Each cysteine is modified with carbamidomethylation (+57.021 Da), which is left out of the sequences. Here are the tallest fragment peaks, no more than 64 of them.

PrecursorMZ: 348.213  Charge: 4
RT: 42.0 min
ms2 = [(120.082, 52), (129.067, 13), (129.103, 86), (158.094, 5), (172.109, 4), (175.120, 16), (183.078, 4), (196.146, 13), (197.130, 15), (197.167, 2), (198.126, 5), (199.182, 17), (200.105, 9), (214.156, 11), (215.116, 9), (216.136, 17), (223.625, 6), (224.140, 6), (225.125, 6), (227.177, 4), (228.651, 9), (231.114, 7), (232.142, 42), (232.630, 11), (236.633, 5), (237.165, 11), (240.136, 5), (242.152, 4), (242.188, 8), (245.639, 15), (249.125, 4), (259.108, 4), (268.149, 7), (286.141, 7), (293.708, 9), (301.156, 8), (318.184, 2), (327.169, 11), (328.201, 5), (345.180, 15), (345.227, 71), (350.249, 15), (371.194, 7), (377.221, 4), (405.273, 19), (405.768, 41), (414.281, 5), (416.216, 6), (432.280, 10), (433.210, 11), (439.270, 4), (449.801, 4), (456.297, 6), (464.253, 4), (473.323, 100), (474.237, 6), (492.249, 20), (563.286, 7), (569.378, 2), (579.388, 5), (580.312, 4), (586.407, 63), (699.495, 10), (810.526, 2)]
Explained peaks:
175.120: y(1)
232.142: y(2)
345.227: y(3)
473.323: y(4)
237.165: y(4) 2+
586.407: y(5)
293.708: y(5) 2+
699.495: y(6)
350.249: y(6) 2+
414.281: y(7) 2+
449.801: y(8) 2+
216.136: b(2)
345.180: b(3)
492.249: b(4)
563.286: b(5)
158.094: y(1)-NH3
215.116: y(2)-NH3
328.201: y(3)-NH3
456.297: y(4)-NH3
228.651: y(4)-NH3 2+
569.378: y(5)-NH3
810.526: y(7)-NH3
405.768: y(7)-NH3 2+
198.126: b(2)-H2O
327.169: b(3)-H2O
474.237: b(4)-H2O
464.253: a(4)
172.109: internal-AQ-CO
199.182: internal-II-CO
200.105: internal-AQ
214.156: internal-QI-CO
227.177: internal-II
242.152: internal-QI
242.188: internal-IK
120.082: Imm-F
Shortlist: {"SKEFAQIIKIGR": 0.99}
Chemical formula: C63H108N18O17; Intensity explained: 68%; Organism: Homo sapiens; Residues whose order the peaks leave open: S1-K2

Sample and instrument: Biological source: Homo sapiens. Proteins were subjected to digestion with trypsin. The spectra were recorded with HCD fragmentation.